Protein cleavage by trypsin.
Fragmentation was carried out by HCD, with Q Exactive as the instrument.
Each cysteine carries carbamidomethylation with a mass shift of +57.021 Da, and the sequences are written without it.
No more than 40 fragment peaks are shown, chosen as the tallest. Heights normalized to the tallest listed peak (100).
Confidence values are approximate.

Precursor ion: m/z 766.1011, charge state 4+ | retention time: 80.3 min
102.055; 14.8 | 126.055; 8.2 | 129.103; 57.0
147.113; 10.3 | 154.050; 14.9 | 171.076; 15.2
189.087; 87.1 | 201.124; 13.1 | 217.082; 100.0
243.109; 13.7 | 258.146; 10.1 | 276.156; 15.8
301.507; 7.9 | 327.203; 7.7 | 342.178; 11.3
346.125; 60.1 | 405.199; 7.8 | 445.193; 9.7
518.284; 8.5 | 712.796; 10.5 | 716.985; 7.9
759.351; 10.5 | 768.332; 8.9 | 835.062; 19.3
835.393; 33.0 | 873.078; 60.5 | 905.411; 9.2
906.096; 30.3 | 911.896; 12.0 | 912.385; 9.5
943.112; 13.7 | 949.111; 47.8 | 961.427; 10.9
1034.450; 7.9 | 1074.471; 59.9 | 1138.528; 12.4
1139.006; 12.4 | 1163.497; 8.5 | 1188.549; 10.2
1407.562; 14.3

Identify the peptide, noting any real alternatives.
SEEVNGAVKPEVSAEKDEEEEEELEEK
P(correct): 99%

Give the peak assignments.
- b(2), 217.082
- a(2), 189.087
- y(23)+++, 873.078
- b(3), 346.125
- y(18)++, 1074.471
- y(1)-H2O, 129.103
- y(25)+++, 949.111
- y(22)+++ isotope, 835.393
- y(24)+++, 906.096
- y(22)+++, 835.062
- y(2), 276.156
- E immonium, 102.055
- y(11), 1407.562
- int(NGA), 243.109
- y(19)++, 1138.528
- y(15)++, 911.896
- int(VNGA), 342.178
- y(16)++, 961.427
- y(19)+++, 759.351
- y(1), 147.113
- y(2)-H2O, 258.146
- b(4), 445.193
- y(7), 905.411
- y(12)++, 768.332
- y(9), 1163.497
- y(4), 518.284
- y(8), 1034.450
- y(3), 405.199